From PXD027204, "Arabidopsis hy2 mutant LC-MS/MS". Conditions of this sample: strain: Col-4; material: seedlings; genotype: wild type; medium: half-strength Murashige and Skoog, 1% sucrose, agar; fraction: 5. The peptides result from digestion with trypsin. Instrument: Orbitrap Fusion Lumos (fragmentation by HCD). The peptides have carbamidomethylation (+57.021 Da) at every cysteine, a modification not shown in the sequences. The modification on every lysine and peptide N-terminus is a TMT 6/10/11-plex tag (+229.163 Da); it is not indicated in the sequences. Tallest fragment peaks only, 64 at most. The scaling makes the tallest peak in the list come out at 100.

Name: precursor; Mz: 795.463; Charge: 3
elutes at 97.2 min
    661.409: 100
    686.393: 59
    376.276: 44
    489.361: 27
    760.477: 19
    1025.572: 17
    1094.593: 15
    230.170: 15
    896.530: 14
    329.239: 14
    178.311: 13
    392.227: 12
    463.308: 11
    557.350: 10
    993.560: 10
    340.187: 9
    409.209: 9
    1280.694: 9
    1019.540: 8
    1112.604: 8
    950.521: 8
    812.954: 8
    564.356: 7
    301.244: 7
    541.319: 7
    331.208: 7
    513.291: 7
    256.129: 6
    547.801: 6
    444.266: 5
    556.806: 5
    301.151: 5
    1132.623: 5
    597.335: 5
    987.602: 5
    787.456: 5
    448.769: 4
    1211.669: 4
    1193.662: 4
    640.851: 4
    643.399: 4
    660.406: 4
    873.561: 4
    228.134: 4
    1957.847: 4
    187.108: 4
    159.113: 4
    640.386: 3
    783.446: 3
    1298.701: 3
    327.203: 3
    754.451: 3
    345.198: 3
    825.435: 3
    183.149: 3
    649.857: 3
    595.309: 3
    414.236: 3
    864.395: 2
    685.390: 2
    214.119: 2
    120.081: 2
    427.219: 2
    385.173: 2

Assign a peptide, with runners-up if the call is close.
DVIEPLESVSVNLVPTSK
Est. probability: 0.99
Not ruled out: nothing close

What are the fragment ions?
- 376.276: y1 +K
- 463.308: y2 +S
- 564.356: y3 +T
- 661.409: y4 +P
- 331.208: y4 2+
- 760.477: y5 +V
- 873.561: y6 +L
- 987.602: y7 +N
- 345.198: b1 +D
- 444.266: b2 +V
- 557.350: b3 +I
- 686.393: b4 +E
- 783.446: b5 +P
- 896.530: b6 +L
- 1025.572: b7 +E
- 1112.604: b8 +S
- 1211.669: b9 +V
- 1298.701: b10 +S
- 643.399: y4-H2O
- 1094.593: b8-H2O
- 1193.662: b9-H2O
- 1280.694: b10-H2O
- 159.113: internal-SV-CO
- 187.108: internal-SV
- 214.119: internal-VN
- 228.134: internal-NL
- 301.151: internal-SVN
- 327.203: internal-VNL
- 340.187: internal-IEP
- 414.236: internal-SVNL
- 427.219: internal-PLES
- 230.170: intact tag